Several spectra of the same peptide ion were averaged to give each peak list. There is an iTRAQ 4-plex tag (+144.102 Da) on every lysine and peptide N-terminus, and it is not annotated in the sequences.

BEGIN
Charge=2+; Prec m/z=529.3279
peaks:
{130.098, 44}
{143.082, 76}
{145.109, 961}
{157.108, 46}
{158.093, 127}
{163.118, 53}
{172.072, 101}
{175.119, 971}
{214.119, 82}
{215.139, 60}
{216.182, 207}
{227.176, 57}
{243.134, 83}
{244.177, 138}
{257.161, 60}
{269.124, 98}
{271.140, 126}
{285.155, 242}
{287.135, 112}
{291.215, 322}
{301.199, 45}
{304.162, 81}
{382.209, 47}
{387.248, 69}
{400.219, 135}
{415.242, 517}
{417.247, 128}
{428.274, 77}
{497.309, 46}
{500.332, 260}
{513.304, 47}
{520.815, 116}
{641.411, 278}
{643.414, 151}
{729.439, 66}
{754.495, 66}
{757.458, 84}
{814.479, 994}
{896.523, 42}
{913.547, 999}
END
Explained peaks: y_1 (175.119), y_2 (304.162), y_3 (417.247), y_5 (643.414), y_6 (757.458), y_7 (814.479), b_1 (244.177), b_2 (301.199), b_3 (415.242), b_5 (641.411), b_6 (754.495), y_1-H2O (157.108), y_1-NH3 (158.093), y_2-NH3 (287.135), y_3-NH3 (400.219), y_4-NH3 (513.304), a_1 (216.182), a_3 (387.248), precursor-NH3++ (520.815), internal GN (172.072), internal LE-CO (215.139), internal II (227.176), internal LE (243.134), internal GNI (285.155), cleaved tag (145.109)
Best candidate: VGNIILER 99%
PTMs: only the fixed ones
Explained intensity: 71%
Order taken from the database: none

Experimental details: Taxonomy: Plasmodium falciparum. Fragment ions were generated by HCD.